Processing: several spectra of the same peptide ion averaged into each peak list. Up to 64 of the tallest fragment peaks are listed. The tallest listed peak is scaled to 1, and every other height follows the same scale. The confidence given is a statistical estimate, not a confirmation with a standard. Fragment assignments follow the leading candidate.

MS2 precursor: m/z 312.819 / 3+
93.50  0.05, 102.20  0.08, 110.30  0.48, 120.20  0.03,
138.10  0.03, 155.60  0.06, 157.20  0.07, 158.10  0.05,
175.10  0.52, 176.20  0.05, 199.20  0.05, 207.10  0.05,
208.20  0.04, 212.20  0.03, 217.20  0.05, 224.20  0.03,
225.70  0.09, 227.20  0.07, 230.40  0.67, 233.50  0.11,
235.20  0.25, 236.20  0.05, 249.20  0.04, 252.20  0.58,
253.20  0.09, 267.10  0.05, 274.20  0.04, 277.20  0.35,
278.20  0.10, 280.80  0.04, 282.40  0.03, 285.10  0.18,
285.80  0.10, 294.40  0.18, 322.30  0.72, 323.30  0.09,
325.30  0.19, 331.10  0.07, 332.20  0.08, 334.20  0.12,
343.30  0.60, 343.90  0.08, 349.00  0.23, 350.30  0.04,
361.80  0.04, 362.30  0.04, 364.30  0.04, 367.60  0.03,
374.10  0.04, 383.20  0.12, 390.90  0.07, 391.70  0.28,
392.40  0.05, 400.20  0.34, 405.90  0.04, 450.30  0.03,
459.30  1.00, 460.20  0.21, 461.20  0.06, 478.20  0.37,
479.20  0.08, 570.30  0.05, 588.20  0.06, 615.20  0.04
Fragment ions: y1 +R = 175.10, y2 +F = 322.30, y3 +H = 459.30, y4 +E = 588.20, y5^2+ +P = 343.30, y6^2+ +N = 400.20, b2 +HN = 252.20, b3 +P = 349.00, b4 +E = 478.20, b5 +H = 615.20, y4-18^2+ = 285.80, y5-18^2+ = 334.20, b2-17 = 235.20, b3-17 = 332.20, imm(H) = 110.30, imm(F) = 120.20, y3 isotope = 460.20, b4 isotope = 479.20
Peptide call: HNPEHFR - 99%
Modified residues: none | Calculated monoisotopic mass: 935.4362 Da | Share of listed intensity explained: 59% | Bonds covered: 6 of 6 | Organism: Escherichia coli | Order not fixed by the main ion series: none

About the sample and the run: The sample derives from Escherichia coli. Frag. method: CID. Fragments were measured at unit resolution, so match them within 0.5 m/z.